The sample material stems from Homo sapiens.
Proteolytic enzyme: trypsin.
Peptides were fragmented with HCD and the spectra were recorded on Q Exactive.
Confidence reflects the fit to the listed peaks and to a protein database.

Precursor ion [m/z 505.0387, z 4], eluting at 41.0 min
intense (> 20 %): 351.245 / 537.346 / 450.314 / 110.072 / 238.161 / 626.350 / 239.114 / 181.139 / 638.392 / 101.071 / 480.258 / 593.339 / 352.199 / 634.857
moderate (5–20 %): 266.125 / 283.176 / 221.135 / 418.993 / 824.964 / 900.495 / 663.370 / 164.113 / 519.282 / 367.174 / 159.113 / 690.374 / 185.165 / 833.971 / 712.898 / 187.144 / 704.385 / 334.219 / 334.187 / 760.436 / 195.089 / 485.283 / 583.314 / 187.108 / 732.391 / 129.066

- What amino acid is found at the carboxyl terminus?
  R, arginine.

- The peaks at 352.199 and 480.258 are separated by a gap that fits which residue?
  The two peaks differ by 128.059; this matches glutamine (Q), residue mass 128.059.

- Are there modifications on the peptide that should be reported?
  Yes, the peptide bears a heavy SILAC label on R8 and a heavy SILAC label on R18.

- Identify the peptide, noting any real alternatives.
  ITHQIVDR[+6.0201]PGQQTSVIGR[+6.0201]
Confidence: 0.99

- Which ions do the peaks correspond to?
  181.139 y_1; 238.161 y_2; 351.245 y_3; 450.314 y_4; 537.346 y_5; 638.392 y_6; 663.370 y_12++; 352.199 b_3; 480.258 b_4; 593.339 b_5; 485.283 b_8++; 626.350 b_11++; 690.374 b_12++; 164.113 y_1-NH3; 221.135 y_2-NH3; 334.219 y_3-NH3; 704.385 y_13-NH3++; 760.436 y_14-H2O++; 824.964 y_15-NH3++; 334.187 b_3-H2O; 732.391 b_13-NH3++; 187.144 a_2; 159.113 int(SV-CO); 187.108 int(SV); 239.114 int(TH); 266.125 int(HQ); 367.174 int(THQ); 101.071 imm Q; 110.072 imm H

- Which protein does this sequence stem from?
  Pescadillo homolog (PES1, O00541), residues 373 to 390.